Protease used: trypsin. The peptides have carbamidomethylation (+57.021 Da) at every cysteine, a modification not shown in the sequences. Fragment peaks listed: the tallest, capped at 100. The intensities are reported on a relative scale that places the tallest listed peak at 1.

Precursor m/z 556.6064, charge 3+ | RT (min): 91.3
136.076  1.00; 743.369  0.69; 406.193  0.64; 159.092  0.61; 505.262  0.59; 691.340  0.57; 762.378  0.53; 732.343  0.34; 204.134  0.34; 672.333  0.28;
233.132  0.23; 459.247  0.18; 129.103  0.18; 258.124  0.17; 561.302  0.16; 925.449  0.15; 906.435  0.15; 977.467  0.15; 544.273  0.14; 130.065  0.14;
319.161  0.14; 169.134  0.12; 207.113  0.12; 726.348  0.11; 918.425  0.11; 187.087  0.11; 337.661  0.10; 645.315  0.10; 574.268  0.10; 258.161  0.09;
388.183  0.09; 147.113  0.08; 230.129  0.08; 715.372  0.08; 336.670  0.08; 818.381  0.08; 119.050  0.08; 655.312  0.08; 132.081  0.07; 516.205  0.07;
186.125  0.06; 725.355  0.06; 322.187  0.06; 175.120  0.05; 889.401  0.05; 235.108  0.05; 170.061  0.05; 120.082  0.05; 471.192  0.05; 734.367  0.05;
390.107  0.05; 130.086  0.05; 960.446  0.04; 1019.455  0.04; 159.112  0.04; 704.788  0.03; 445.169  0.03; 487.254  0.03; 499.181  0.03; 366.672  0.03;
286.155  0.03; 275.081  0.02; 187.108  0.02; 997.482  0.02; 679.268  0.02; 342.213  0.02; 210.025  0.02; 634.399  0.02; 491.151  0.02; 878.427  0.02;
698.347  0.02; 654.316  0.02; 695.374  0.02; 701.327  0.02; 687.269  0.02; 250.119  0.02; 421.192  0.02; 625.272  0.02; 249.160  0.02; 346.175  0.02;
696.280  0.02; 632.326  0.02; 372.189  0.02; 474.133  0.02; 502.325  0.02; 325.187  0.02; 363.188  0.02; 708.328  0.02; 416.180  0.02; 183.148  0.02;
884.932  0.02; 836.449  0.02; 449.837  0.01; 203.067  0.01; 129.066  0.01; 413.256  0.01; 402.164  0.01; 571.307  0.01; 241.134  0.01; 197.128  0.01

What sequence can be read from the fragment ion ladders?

Precursor (3+) at m/z 556.6064: neutral mass 1666.797 Da.

y series (read from the C-terminus; start 19.018, water plus a proton):
y1 147.113: +128.095 = K
y2 204.134: +57.021 = G
y3 319.161: +115.027 = D
y4 406.193: +87.032 = S
y5 505.262: +99.069 = V
y6 691.340: +186.078 = W
y7 762.378: +71.038 = A
y8 925.449: +163.071 = Y
Subtract the last y ion from the whole peptide (MH+): 742.36 = a gap, left open

b-ion series, N-terminus onward, starting at 1.007 (a proton):
b 342.213: +341.206 = a gap, left open
b 544.273: +202.060 = perhaps A + M, or D + S (order unknown)
b 672.333: +128.060 = Q
b 743.369: +71.036 = A
b 906.435: +163.066 = Y
b 977.467: +71.032 = A

The steps fix [gap 341.206][gap 202.060]QAYAWVSDGK, where a mass stands for residues that they leave open.

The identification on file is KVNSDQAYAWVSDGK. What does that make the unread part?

341.206: KVN, 341.206 by calculation
202.060: SD, 202.059 by calculation
Whole peptide: calculated 1666.795 Da, measured 1666.797.

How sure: 0.99
Matched peaks: 129.103: y1-H2O | 130.086: y1-NH3 | 136.076: Y immonium | 147.113: y1 | 159.092: W immonium | 186.125: y2-H2O | 187.108: y2-NH3 | 203.067: int. SD | 204.134: y2 | 207.113: int. AY-CO | 230.129: int. AW-CO | 235.108: int. AY | 258.124: int. AW | 258.161: int. WV-CO | 286.155: int. WV | 319.161: y3 | 325.187: b3-NH3 | 336.670: b6++ | 337.661: y6-NH3++ | 342.213: b3 | 346.175: y6++ | 363.188: b7-H2O++ | 372.189: b7++ | 388.183: y4-H2O | 402.164: int. SDQA | 406.193: y4 | 416.180: int. VNSD | 445.169: int. NSDQ | 487.254: y5-H2O | 505.262: y5 | 544.273: b5 | 654.316: b6-H2O | 655.312: b6-NH3 | 672.333: b6 | 691.340: y6 | 715.372: a7 | 725.355: b7-H2O | 726.348: b7-NH3 | 743.369: b7 | 762.378: y7 | 889.401: b8-NH3 | 906.435: b8 | 925.449: y8 | 960.446: b9-NH3 | 977.467: b9
Looks chimeric with: M(+15.99)ICNDTWSADHFR (3+), giving 175.120: y1 | 322.187: y2 | 459.247: y3 | 645.315: y5 | 732.343: y6 | 918.425: y7